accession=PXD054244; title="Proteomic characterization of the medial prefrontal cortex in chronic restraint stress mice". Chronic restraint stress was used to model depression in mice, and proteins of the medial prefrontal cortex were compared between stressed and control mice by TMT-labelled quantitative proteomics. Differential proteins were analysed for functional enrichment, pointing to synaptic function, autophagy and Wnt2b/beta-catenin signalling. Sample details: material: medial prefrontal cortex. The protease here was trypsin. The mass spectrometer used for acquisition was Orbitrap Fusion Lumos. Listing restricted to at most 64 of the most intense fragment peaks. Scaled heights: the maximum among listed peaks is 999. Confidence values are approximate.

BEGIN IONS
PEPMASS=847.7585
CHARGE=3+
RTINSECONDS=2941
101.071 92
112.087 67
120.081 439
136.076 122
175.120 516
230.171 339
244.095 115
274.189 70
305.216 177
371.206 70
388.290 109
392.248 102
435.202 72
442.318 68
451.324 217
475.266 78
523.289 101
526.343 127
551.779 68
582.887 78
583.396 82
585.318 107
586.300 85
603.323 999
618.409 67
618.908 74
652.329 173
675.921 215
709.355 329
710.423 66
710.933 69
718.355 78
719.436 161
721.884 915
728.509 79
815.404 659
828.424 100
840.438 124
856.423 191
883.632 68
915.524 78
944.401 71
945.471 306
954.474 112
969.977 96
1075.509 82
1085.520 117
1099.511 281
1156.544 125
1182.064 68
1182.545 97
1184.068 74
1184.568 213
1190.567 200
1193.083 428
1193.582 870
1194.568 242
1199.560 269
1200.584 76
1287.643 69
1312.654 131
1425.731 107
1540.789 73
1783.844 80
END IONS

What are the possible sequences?
1. (tmtpro)-SMEGFQDLLNMRPDQSNVR [99%]

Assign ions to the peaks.
101.071 Imm-Q; 112.087 Imm-R-NH3; 120.081 Imm-F; 175.120 y1; 244.095 internal QD; 274.189 y2; 305.216 cleaved tag; 371.206 y3-NH3; 392.248 b1; 475.266 y4; 523.289 b2; 551.779 y9^2; 585.318 y5-H2O; 586.300 y5-NH3; 603.323 y5; 652.329 b3; 709.355 b4; 718.355 y6; 721.884 y12^2; 815.404 y7; 828.424 a5; 856.423 b5; 945.471 y16^2; 954.474 y8-NH3; 969.977 b14^2; 1075.509 y18^2; 1085.520 y9-NH3; 1099.511 b7; 1184.068 b18^2; 1199.560 y10-NH3; 1312.654 y11-NH3; 1425.731 y12-NH3